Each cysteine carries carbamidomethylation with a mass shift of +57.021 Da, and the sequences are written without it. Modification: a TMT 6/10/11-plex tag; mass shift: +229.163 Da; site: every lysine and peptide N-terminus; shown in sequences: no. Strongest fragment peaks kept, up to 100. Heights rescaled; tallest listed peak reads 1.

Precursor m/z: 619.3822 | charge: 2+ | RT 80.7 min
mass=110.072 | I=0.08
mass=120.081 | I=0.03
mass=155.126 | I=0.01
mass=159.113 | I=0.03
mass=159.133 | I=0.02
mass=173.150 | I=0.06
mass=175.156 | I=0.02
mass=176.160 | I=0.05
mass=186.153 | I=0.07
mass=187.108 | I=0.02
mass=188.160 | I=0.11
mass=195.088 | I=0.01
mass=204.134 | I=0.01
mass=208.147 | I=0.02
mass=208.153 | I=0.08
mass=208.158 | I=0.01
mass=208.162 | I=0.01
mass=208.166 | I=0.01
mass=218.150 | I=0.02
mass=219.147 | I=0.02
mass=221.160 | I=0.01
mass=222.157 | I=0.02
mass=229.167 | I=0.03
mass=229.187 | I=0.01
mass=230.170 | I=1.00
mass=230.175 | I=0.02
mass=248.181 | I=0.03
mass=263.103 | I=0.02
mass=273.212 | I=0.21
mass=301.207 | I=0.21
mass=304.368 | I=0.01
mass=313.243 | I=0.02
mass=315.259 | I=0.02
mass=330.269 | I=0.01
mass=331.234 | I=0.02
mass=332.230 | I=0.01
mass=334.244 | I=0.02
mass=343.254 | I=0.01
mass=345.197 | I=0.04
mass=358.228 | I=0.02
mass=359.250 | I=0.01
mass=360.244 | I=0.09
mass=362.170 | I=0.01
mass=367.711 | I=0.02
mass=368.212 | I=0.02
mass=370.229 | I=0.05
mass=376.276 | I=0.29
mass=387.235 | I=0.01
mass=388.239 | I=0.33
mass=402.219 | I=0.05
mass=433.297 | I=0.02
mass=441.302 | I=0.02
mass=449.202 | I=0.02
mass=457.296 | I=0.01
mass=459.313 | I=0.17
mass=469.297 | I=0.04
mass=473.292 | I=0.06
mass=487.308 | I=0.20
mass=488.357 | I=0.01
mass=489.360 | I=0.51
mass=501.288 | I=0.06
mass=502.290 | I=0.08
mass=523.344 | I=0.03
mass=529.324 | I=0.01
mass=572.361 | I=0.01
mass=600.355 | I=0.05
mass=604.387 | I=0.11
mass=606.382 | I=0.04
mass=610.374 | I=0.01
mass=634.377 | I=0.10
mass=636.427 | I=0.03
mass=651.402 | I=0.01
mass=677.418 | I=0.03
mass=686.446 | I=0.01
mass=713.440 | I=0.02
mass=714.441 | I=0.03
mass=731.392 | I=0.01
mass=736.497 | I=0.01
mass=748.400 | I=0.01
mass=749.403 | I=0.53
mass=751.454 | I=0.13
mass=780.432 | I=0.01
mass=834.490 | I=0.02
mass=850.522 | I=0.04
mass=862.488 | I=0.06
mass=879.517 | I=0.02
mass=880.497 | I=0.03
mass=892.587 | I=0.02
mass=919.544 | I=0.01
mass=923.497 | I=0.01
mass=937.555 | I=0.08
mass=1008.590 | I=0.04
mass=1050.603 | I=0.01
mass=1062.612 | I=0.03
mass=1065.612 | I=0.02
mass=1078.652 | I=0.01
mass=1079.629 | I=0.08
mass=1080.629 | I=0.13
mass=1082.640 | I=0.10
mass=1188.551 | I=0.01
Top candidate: ASVFDLK
Confidence in the match: almost certain
Other possibilities: n/a
Chemical formula: C52[13C]8H98N10[15N]2O15
Calculated mass: 1236.7484 Da
Precursor error: +1.2 ppm
Explained intensity: 68%
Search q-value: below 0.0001
Protein's organism: Homo sapiens
Observed mass: 1236.750 Da
Residues whose order the peaks leave open: none
Peak annotations: 120.08 = imm F, 159.11 = int SV-CO, 187.11 = int SV, 230.17 = tag ion, 263.10 = int FD, 273.21 = a1, 301.21 = b1, 359.25 = y1-NH3, 360.24 = a2, 362.17 = int VFD, 370.23 = b2-H2O, 376.28 = y1, 388.24 = b2, 449.20 = int SVFD, 459.31 = a3, 469.30 = b3-H2O, 487.31 = b3, 489.36 = y2, 604.39 = y3, 606.38 = a4, 610.37 = precursor-H2O^2, 634.38 = b4, 731.39 = b5-H2O, 749.40 = b5, 751.45 = y4, 834.49 = a6, 850.52 = y5, 862.49 = b6, 919.54 = y6-H2O, 937.56 = y6
Probably mixed in: DGVVLFK/2 at m/z 618.39, with 402.22 = b2, 501.29 = b3, 523.34 = y2, 600.36 = b4, 636.43 = y3, 713.44 = b5

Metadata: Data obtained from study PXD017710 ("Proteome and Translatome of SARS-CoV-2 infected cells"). This one is from Homo sapiens. The protease here was trypsin. Acquired on Q Exactive HF with HCD.